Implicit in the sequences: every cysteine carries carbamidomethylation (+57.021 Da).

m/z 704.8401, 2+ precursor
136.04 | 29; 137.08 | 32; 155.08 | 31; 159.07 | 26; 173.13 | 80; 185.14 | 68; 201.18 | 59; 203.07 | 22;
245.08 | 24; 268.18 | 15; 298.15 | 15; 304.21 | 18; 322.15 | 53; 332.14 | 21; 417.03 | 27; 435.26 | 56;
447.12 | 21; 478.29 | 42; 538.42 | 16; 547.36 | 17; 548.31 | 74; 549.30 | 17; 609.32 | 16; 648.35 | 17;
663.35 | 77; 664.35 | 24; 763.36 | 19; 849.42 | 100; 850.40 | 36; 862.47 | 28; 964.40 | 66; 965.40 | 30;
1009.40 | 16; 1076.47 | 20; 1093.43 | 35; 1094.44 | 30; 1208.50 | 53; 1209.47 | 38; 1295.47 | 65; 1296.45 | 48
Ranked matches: {"ISDEDWDIIHR[Label:13C(6)15N(4)]": "almost certain"}
Chemical formula: C55[13C]6H91N13[15N]4O21
Calculated monoisotopic mass: 1407.6658 Da
Error: -0.1 ppm
Backbone bonds with an ion: 10 of 10
Species: Homo sapiens
Residues whose order the peaks leave open: none
Fragment annotation: 159.07 is Imm-W; 173.13 is a2; 185.14 is y1; 201.18 is b2; 298.15 is b3-H2O; 304.21 is y2-H2O; 322.15 is y2; 332.14 is y5(2+); 435.26 is y3; 538.42 is y8-H2O(2+); 547.36 is y8(2+); 548.31 is y4; 549.30 is y4 iso1; 648.35 is y10(2+); 663.35 is y5; 664.35 is y5 iso1; 849.42 is y6; 850.40 is y6 iso1; 964.40 is y7; 965.40 is y7 iso1; 1076.47 is y8-NH3; 1093.43 is y8; 1094.44 is y8 iso1; 1208.50 is y9; 1209.47 is y9 iso1; 1295.47 is y10; 1296.45 is y10 iso1

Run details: Sample: Homo sapiens. Instrument of acquisition: Orbitrap Fusion. Fragments were measured at unit resolution, so match them within 0.5 m/z.